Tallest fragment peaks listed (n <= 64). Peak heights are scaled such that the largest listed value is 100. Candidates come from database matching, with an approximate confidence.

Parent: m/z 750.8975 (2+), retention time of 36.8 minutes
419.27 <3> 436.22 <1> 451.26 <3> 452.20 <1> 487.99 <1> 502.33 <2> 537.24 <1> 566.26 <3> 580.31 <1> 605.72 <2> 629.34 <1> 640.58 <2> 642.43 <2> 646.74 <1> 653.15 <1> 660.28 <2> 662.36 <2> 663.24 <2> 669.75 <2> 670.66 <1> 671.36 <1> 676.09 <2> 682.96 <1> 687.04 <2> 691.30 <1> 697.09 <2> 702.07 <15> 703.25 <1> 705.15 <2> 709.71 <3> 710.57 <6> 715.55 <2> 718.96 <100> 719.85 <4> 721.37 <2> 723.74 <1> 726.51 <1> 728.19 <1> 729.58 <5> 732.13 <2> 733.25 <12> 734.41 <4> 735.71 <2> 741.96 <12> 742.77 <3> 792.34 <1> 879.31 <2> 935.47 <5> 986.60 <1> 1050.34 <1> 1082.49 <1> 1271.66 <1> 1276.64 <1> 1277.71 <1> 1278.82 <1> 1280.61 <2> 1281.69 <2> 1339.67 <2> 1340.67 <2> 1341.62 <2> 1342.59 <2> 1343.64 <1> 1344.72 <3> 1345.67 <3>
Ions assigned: [(451.26, "y1"), (935.47, "y5"), (566.26, "b2"), (663.24, "b3"), (741.96, "precursor-H2O²⁺")]
First choice: [TMTpro]-M[Oxidation]NPEEEK[TMTpro] (confidence 60%) / [TMTpro]-NM[Oxidation]PEEEK[TMTpro] (confidence 20%)
Precursor neutral mass: 1499.780 Da

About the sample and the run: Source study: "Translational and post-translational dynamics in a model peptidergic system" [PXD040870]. Source species: Rattus norvegicus. Proteome and phosphoproteome of rat supraoptic nucleus (neuronal cell bodies) and neurointermediate lobe (axonal terminals) were compared between control rats and rats water-deprived for 48 hours. Samples were TMTpro 16-plex labelled, pooled and fractionated by high pH reversed-phase chromatography before LC-MS/MS. Sample details: strain: Sprague Dawley; material: supraoptic nucleus (neuronal cell bodies); group: treatments mixed within TMT plex: control and 48 h water deprivation; fraction: 13. Enzyme: trypsin. Recorded with CID fragmentation (instrument: Orbitrap Fusion Lumos). Fragment masses are of low resolution, good to about 0.5 m/z.